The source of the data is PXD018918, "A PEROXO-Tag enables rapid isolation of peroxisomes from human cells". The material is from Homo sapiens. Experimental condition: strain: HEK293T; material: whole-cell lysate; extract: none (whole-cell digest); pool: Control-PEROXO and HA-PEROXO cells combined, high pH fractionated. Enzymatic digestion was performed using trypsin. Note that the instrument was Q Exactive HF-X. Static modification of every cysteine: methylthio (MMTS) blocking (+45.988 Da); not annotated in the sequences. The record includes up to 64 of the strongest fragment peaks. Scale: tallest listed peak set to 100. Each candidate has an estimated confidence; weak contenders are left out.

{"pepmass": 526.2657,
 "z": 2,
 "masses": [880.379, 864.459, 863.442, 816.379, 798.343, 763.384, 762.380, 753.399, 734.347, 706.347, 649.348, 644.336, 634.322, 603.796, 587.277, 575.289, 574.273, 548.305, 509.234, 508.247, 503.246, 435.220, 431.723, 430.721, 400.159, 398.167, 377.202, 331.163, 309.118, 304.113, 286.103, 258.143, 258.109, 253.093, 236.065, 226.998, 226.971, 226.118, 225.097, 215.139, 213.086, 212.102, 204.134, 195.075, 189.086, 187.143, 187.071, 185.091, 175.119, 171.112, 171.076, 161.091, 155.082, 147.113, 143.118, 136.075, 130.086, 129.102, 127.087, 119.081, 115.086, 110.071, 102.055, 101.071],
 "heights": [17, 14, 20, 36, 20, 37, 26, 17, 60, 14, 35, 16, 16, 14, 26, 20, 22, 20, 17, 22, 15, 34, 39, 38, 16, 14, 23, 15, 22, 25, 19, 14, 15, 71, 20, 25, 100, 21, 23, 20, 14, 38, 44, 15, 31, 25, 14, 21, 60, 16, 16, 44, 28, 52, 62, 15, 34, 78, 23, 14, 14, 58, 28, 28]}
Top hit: TSDVTISSNK
Estimated probability: 0.99
Also possible: n/a
Modified residues: none; Theoretical neutral mass: 1050.5193 Da; Mass error: -2.3 ppm; Bond coverage: 6 of 9; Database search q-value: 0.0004; Protein: Nuclear receptor corepressor 1 (NCOR1, O75376); Residues whose order the peaks leave open: T1-S2, S7-N9
Fragment assignments:
m/z 129.102: y1-H2O
m/z 130.086: y1-NH3
m/z 147.113: y1
m/z 161.091: a2
m/z 171.076: b2-H2O
m/z 189.086: b2
m/z 286.103: b3-H2O
m/z 304.113: b3
m/z 331.163: y3-NH3
m/z 435.220: y4
m/z 548.305: y5
m/z 649.348: y6
m/z 863.442: y8